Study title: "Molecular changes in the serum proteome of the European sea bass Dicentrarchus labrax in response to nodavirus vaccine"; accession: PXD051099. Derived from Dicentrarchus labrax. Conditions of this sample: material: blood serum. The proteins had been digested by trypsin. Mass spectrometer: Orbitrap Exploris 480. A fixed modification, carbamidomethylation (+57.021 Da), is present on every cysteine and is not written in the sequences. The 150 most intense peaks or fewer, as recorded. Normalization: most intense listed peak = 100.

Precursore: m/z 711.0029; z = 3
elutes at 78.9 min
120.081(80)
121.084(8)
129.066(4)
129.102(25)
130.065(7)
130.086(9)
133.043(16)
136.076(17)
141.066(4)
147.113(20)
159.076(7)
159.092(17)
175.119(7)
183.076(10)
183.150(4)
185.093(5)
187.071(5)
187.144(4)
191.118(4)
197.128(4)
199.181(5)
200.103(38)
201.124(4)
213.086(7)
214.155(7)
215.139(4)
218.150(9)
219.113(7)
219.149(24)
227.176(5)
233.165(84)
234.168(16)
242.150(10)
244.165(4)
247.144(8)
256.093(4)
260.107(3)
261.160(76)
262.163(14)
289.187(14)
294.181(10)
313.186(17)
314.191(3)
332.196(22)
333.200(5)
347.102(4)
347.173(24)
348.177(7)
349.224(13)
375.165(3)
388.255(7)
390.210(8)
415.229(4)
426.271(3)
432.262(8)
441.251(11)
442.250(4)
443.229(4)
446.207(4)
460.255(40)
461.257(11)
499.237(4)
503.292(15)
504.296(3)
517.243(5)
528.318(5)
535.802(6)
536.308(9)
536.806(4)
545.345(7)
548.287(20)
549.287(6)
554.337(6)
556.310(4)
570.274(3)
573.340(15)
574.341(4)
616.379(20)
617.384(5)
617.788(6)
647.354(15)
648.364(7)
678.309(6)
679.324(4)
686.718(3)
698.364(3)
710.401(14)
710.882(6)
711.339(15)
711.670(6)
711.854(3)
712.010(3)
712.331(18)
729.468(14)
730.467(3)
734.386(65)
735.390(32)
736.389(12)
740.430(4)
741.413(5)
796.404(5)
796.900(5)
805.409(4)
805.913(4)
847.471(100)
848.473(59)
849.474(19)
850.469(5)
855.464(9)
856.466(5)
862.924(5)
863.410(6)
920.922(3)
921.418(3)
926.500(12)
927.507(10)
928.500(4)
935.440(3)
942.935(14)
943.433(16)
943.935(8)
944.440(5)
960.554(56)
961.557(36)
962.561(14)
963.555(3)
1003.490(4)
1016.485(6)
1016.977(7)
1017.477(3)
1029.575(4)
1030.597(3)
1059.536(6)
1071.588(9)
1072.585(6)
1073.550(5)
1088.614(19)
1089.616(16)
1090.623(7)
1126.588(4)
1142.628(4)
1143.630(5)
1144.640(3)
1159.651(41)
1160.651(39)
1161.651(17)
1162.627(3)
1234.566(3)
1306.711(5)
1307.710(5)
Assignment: VFCDQSTQNGGWLLIQSR + a sodium ion in place of a proton (+21.982 Da) (site open) (prob. 0.75)
Neutral mass: 2129.987 Da
Annotated peaks: 120.081 F immonium, 219.149 a2+, 616.379 y5+, 159.092 W immonium, 943.433 y16++ M+1, 133.043 C(cam) immonium, 503.292 y4+, 942.935 y16++, 729.468 y6+, 943.935 y16++ M+2, 121.084 F immonium M+1, 390.210 y3+, 247.144 b2+, 175.119 y1+, 1016.485 y17++, 862.924 y15++, 944.440 y16++ M+3, 617.384 y5+ M+1, 1143.630 y10+, 1126.588 y10-NH3+, 1029.575 y9+, 730.467 y6+ M+1, 1144.640 y10+ M+1, 504.296 y4+ M+1